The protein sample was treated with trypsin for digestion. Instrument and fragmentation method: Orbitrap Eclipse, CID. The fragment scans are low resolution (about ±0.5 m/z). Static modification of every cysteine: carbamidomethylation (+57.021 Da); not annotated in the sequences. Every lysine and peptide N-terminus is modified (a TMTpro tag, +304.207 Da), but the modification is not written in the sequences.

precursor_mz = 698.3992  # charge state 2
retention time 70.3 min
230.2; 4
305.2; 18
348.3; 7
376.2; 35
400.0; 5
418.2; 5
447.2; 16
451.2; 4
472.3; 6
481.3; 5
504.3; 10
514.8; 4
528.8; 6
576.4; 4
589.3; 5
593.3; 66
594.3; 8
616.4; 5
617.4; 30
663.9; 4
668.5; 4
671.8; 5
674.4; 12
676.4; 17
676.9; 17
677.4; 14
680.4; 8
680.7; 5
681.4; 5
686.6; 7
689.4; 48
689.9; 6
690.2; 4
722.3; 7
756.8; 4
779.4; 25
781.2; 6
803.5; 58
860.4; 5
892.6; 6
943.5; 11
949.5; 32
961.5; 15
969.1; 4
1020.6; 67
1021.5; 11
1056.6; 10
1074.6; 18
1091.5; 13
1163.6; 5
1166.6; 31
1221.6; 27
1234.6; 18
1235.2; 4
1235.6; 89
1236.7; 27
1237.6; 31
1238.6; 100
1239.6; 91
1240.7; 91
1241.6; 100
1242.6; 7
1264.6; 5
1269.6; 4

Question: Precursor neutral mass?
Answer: 1394.784 Da, where the mass equals 2 times (m/z − 1.00728).

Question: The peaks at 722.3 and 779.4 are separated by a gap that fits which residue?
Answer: The difference is 57.1, which corresponds to glycine (G), residue mass 57.0.

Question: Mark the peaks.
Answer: 593.3 -> y5 | 722.3 -> y6 +E | 779.4 -> y7 +G | 892.6 -> y8 +I | 949.5 -> y9 +G | 1020.6 -> y10 +A | 376.2 -> b1 +A | 447.2 -> b2 +A | 504.3 -> b3 +G | 617.4 -> b4 +I | 674.4 -> b5 +G | 803.5 -> b6 +E | 860.4 -> b7 +G | 961.5 -> b8 +T | 1074.6 -> b9 +I | 1221.6 -> b10 +F | 305.2 -> y2-NH3 | 418.2 -> y3-NH3 | 576.4 -> y5-NH3 | 943.5 -> b8-H2O | 1056.6 -> b9-H2O | 348.3 -> a1 | 589.3 -> a4 | 689.4 -> prec-H2O++ | 594.3 -> y5 iso1 | 1021.5 -> y10 iso1

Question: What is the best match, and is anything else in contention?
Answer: AAGIGEGTIFR
Chance of being right: 99%